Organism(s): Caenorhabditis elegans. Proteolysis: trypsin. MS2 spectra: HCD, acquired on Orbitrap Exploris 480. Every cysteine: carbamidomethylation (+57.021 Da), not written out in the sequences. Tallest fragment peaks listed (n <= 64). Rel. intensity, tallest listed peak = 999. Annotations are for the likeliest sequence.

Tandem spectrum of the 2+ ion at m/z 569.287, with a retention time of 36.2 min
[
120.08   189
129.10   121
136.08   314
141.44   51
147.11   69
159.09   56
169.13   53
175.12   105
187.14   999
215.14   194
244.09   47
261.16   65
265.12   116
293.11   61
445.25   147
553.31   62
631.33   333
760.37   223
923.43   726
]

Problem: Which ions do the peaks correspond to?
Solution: 175.12 y1 | 445.25 y4 | 631.33 y5 | 760.37 y6 | 923.43 y7 | 215.14 b2 | 187.14 a2 | 265.12 internal YE-CO | 293.11 internal YE | 136.08 Y immonium | 159.09 W immonium

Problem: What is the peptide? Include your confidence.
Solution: TIYEWGNVR
Confidence in the match: almost certain

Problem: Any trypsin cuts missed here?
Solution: Zero missed sites.

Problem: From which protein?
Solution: SWIM-type domain-containing protein (ebax-1, Q21875), residues 191 to 199.

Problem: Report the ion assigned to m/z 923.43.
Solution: The signal at m/z 923.43 is annotated y7: the last 7 residues (YEWGNVR), charge 1+.

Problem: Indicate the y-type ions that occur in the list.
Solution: y1, y4, y5, y6 and y7.